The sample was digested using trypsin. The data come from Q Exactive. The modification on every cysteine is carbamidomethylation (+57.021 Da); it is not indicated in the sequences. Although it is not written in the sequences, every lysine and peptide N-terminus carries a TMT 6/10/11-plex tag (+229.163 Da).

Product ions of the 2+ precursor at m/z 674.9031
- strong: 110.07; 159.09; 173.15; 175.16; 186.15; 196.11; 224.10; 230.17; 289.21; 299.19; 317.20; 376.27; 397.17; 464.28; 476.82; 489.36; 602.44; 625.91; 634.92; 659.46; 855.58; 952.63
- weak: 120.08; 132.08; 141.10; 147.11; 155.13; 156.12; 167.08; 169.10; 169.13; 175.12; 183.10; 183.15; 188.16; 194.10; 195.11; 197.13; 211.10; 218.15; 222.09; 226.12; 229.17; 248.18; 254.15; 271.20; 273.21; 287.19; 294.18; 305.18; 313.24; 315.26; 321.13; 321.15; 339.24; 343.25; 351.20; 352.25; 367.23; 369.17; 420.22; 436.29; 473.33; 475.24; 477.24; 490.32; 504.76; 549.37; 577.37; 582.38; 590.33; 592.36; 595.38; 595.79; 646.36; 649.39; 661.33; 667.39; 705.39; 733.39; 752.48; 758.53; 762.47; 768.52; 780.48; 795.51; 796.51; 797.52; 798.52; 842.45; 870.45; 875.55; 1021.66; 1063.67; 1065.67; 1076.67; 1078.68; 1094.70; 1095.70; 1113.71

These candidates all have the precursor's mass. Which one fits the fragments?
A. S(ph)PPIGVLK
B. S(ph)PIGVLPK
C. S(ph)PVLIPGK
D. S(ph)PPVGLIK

Selected: D, S(ph)PPVGLIK. Matches (b and y ions) = 7 for A, 6 for B, 5 for C and 9 for D.

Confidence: very strong, 99%
Assignments:
| m/z | ion |
|---|---|
| 376.27 | y(1) +K |
| 489.36 | y(2) +I |
| 602.44 | y(3) +L |
| 659.46 | y(4) +G |
| 758.53 | y(5) +V |
| 855.58 | y(6) +P |
| 952.63 | y(7) +P |
| 476.82 | y(7)^2+ |
| 397.17 | b(1) +S(ph) |
| 592.36 | b(4)-H3PO4 |
| 649.39 | b(5)-H3PO4 |
| 762.47 | b(6)-H3PO4 |
| 875.55 | b(7)-H3PO4 |
| 369.17 | a(1) |
| 625.91 | parent-H3PO4^2+ |
| 254.15 | int(PVG) |
| 294.18 | int(PPV) |
| 351.20 | int(PPVG) |
| 367.23 | int(PVGL) |
| 464.28 | int(PPVGL) |
| 577.37 | int(PPVGLI) |
| 230.17 | tag ion |